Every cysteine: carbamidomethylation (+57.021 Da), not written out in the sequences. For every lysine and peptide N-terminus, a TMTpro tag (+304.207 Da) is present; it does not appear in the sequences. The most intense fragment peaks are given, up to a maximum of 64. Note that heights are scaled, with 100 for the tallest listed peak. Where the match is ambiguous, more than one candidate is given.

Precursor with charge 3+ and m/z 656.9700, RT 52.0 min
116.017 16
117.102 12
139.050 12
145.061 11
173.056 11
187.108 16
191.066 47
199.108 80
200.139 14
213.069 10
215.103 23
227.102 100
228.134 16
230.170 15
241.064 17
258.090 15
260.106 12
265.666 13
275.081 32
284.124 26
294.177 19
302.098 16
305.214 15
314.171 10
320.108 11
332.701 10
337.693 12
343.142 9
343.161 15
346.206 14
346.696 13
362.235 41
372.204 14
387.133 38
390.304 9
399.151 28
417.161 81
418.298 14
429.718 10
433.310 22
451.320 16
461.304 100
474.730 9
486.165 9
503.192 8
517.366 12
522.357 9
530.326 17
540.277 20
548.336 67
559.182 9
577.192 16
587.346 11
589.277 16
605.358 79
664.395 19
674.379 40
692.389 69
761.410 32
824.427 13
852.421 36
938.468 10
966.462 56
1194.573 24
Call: GVSGSCNIDVVCPEGD (almost certain)
Modifications: only the fixed ones
Precursor mass error: -0.4 ppm
Explained intensity: 79%
Bond coverage: 12 of 15
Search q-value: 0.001
Observed mass: 1967.888 Da
Order not fixed by the main ion series: I8-D9, G15-D16
Peak labels: 145.061 (internal SG), 173.056 (y2-H2O), 187.108 (internal VS), 191.066 (y2), 199.108 (internal PE-CO), 200.139 (internal NI-CO), 215.103 (internal DV), 227.102 (internal PE), 228.134 (internal NI), 258.090 (internal CP), 260.106 (internal VC), 275.081 (internal CN), 284.124 (internal PEG), 302.098 (y3-H2O), 305.214 (intact tag), 314.171 (internal DVV), 320.108 (y3), 343.161 (internal NID), 362.235 (b1), 387.133 (internal CPE), 399.151 (y4-H2O), 417.161 (y4), 433.310 (a2), 461.304 (b2), 503.192 (internal CNID), 530.326 (b3-H2O), 548.336 (b3), 559.182 (y5-H2O), 577.192 (y5), 587.346 (b4-H2O), 605.358 (b4), 664.395 (a5), 674.379 (b5-H2O), 692.389 (b5), 824.427 (a6), 852.421 (b6), 938.468 (a7), 966.462 (b7), 1194.573 (b9)

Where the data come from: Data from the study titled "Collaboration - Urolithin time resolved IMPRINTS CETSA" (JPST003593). The biological source of the sample is Homo sapiens. Digested with trypsin. MS2 spectra: HCD, acquired on Q Exactive.